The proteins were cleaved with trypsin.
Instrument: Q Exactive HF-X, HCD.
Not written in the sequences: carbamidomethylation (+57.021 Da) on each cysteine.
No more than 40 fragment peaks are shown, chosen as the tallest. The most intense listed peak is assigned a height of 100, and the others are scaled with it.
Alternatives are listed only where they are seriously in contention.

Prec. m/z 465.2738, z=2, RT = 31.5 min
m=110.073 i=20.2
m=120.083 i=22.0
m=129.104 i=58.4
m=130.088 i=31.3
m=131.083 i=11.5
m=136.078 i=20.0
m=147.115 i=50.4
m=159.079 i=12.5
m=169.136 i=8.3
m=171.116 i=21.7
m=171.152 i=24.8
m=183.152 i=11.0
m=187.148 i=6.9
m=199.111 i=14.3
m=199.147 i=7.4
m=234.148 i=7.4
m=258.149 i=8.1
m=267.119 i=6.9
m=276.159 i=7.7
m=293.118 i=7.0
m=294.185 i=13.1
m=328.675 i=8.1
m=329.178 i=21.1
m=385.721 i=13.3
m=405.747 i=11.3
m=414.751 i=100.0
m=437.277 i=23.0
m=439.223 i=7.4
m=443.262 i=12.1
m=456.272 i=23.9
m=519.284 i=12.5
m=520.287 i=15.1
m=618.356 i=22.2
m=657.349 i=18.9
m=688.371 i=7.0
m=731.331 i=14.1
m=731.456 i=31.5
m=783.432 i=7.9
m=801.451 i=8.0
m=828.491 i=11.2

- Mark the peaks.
  129.104: y1-H2O, 130.088: y1-NH3, 147.115: y1, 171.116: a2, 199.111: b2, 258.149: y2-H2O, 276.159: y2, 294.185: b3-H2O, 405.747: y7-H2O++, 414.751: y7++, 456.272: precursor-H2O++, 618.356: y5, 783.432: b7, 828.491: y7

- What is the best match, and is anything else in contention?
  TPLDKVEK - 99%

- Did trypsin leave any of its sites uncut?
  Count: 1. Location: after K5.